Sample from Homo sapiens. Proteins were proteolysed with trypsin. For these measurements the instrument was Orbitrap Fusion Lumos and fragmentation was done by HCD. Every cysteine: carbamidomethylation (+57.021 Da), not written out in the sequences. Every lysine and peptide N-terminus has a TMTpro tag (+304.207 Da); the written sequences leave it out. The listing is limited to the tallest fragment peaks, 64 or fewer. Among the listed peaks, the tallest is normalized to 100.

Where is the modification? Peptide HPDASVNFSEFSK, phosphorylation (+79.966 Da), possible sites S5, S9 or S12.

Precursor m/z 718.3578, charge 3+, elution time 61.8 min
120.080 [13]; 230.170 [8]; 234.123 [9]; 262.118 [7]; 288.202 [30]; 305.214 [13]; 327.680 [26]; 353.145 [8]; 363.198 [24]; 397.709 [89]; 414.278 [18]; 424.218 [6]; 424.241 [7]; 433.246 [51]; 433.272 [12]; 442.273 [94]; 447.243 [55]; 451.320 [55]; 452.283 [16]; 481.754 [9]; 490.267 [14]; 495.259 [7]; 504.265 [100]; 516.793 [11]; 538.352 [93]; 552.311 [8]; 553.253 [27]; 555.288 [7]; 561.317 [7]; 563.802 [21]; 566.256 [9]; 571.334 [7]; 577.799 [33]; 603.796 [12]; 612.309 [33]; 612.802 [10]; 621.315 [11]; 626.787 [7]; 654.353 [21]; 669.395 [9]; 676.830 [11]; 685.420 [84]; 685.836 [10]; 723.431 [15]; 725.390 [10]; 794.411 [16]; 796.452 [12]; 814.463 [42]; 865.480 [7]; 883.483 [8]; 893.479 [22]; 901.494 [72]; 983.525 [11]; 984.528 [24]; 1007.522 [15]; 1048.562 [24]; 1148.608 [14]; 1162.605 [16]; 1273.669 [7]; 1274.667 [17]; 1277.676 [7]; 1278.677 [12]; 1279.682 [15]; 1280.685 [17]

Judged by b(7)^2 at 553.253, y(5) at 901.494 and y(6) at 1048.562, the fit is to S5 and not to S9. S5 accounts for y(2) at 538.352, y(3) at 685.420 and y(5) at 901.494, which S12 cannot do. S5 is the modified position, so the peptide reads HPDAS[Phospho]VNFSEFSK.

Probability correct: 99%
Annotated peaks: {"imm. F": 120.08, "internal NF-CO": 234.12, "internal NF": 262.12, "cleaved tag": 305.21, "b(3)^2": 327.68, "b(4)^2": 363.20, "b(5)-H3PO4^2": 397.71, "a(1)": 414.28, "b(1)": 442.27, "b(6)-H3PO4^2": 447.24, "y(1)": 451.32, "b(7)-H3PO4^2": 504.27, "y(2)": 538.35, "b(7)^2": 553.25, "b(8)-H3PO4^2": 577.80, "b(9)-H3PO4^2": 621.32, "b(8)^2": 626.79, "b(3)": 654.35, "y(3)": 685.42, "b(10)-H3PO4^2": 685.84, "b(4)": 725.39, "b(5)-H3PO4": 794.41, "y(4)-H2O": 796.45, "y(4)": 814.46, "y(5)-H2O": 883.48, "b(6)-H3PO4": 893.48, "y(5)": 901.49, "b(7)-H3PO4": 1007.52, "y(6)": 1048.56, "y(7)": 1162.61}